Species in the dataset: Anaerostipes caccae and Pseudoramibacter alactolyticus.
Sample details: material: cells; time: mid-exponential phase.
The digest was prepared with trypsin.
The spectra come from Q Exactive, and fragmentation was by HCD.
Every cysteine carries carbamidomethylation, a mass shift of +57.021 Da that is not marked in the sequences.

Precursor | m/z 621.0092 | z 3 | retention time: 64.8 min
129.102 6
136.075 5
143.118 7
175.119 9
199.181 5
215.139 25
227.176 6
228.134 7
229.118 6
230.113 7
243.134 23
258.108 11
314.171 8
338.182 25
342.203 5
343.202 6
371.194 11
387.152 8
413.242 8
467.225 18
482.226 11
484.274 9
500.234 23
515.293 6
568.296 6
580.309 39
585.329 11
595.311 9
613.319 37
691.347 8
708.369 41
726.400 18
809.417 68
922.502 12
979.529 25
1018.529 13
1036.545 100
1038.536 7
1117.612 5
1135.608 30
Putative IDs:
1. LEAADILVGGLTQLEYR, 99%
Modifications: none | Precursor mass error: +3.5 ppm | Matched intensity: 91% | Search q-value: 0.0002 | Taxon: Anaerostipes caccae | Residues whose order the peaks leave open: L1-E2, A4-D5
Peak labels: 175.119 -> y1 | 338.182 -> y2 | 467.225 -> y3 | 580.309 -> y4 | 708.369 -> y5 | 809.417 -> y6 | 922.502 -> y7 | 979.529 -> y8 | 1036.545 -> y9 | 1135.608 -> y10 | 243.134 -> b2 | 314.171 -> b3 | 500.234 -> b5 | 613.319 -> b6 | 726.400 -> b7 | 691.347 -> y5-NH3 | 1018.529 -> y9-H2O | 482.226 -> b5-H2O | 595.311 -> b6-H2O | 215.139 -> a2 | 199.181 -> IL-CO internal | 227.176 -> IL internal | 228.134 -> GGL internal | 229.118 -> DI internal | 230.113 -> TQ internal | 258.108 -> AAD internal | 342.203 -> DIL internal | 371.194 -> QLE internal | 387.152 -> EAAD internal | 413.242 -> ADIL internal | 136.075 -> Y immonium